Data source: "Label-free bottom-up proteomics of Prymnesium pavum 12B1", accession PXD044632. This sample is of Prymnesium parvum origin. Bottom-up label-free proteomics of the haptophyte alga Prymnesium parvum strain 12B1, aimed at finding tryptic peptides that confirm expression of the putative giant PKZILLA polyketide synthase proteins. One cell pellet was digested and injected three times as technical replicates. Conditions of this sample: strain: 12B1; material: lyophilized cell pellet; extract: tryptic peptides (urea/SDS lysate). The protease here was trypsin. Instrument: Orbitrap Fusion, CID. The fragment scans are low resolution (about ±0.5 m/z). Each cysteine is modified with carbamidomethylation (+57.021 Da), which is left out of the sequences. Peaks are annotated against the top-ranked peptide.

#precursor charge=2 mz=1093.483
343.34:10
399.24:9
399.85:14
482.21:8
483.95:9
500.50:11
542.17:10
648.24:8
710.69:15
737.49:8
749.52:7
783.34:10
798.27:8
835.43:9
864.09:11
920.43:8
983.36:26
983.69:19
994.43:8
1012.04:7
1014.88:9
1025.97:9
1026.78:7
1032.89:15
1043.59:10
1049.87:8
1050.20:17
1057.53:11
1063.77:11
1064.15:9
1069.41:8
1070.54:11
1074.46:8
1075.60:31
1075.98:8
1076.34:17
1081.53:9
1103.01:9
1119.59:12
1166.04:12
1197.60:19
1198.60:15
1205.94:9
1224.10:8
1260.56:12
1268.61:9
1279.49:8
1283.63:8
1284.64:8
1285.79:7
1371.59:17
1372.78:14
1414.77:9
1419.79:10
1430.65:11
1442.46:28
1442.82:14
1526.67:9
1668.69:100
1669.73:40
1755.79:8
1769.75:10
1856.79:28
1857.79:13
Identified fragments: y8 (983.36), y10 +VD (1197.60), y11 +S (1284.64), y12 +S (1371.59), y13 +A (1442.46), y15 +PE (1668.69), y16 +T (1769.75), y17 +S (1856.79), y18 2+ +M (994.43), y9-NH3 (1081.53), b4-H2O (399.24), b8-NH3 (798.27), b11-H2O (1070.54), y10 isotope (1198.60), y11 isotope (1285.79), y12 isotope (1372.78), y15 isotope (1669.73), y17 isotope (1857.79)
Call: TPMSTPEASSVDSWYDSGIR
Est. probability: 99%
Formula: C93H140N24O35S; Matched intensity: 43%; Bond coverage: 9 of 19; From protein: Uncharacterized protein (AB1Y20_014766, A0AB34IEA7); Residues: 194-213; Protein's organism: Prymnesium parvum; Order taken from the database: T1-P2, P6-E7, V11-D12, S13-R20